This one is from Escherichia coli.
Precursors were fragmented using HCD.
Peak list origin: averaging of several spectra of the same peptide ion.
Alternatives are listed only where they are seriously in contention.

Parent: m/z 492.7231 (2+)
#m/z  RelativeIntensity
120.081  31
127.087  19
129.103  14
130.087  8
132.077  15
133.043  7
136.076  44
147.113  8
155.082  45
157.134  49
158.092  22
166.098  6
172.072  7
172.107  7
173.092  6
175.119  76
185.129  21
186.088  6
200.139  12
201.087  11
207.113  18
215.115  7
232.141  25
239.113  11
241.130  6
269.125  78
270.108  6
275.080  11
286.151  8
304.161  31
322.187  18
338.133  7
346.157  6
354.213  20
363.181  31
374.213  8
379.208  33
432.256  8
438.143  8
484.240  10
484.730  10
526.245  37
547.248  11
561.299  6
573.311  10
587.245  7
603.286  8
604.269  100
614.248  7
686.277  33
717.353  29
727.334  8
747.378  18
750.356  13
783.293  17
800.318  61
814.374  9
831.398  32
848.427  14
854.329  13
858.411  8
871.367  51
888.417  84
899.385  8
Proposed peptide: LANC(+57.02)YMGR
How sure: 99%
Modified residues: carbamidomethylation on C4 | Matched intensity: 35% | Organism: Escherichia coli
Ion assignments: immonium C(cam) (133.043), immonium Y (136.076), a2 (157.134), y1-NH3 (158.092), y1 (175.119), b2 (185.129), internal AN (186.088), y2-NH3 (215.115), y2 (232.141), internal NC(+57.02) (275.080), y3-NH3 (346.157), y3 (363.181), internal NC(+57.02)Y (438.143), y4 (526.245), y5 (686.277), y6-NH3 (783.293), y6 (800.318), y7-NH3 (854.329)